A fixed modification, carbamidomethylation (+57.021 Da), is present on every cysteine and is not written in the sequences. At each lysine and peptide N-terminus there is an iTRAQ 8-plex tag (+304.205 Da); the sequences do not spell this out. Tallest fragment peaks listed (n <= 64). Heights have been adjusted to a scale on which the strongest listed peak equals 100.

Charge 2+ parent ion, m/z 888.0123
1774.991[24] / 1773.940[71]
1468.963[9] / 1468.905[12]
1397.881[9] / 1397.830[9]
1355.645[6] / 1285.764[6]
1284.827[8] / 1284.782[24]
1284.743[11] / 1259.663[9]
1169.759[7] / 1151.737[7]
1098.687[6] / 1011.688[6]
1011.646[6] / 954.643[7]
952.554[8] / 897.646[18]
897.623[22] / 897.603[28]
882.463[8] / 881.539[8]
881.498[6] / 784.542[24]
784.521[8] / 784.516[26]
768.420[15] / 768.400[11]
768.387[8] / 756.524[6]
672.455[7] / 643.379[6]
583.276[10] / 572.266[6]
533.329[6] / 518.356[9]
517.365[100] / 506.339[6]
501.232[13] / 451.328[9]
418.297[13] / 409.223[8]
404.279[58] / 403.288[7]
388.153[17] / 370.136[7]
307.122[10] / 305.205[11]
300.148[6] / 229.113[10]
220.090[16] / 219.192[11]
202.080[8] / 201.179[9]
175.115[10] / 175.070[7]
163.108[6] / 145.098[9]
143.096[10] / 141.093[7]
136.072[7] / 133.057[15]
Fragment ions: 220.090 [y2]; 307.122 [y3]; 404.279 [b1]; 517.365 [b2]; 784.521 [b5]; 897.603 [b6]; 954.643 [b7]; 1011.646 [b8]; 1098.687 [b9]; 1284.743 [b11]; 1397.830 [b12]; 202.080 [y2-H2O]; 756.524 [a5]; 1774.991 [p]
Ranking:
1. VLPGLIGGSADLASSN (0.70)
2. VLPGLLGGSADLASSN (0.30)

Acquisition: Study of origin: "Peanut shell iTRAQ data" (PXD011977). Taxon: Arachis hypogaea. Conditions of this sample: run type: fraction series; material: shell; extract: high-pH reversed-phase peptide fraction; itraq channels: mixed treatment conditions. Enzymatic digestion was performed using trypsin. Which instrument? TripleTOF 5600.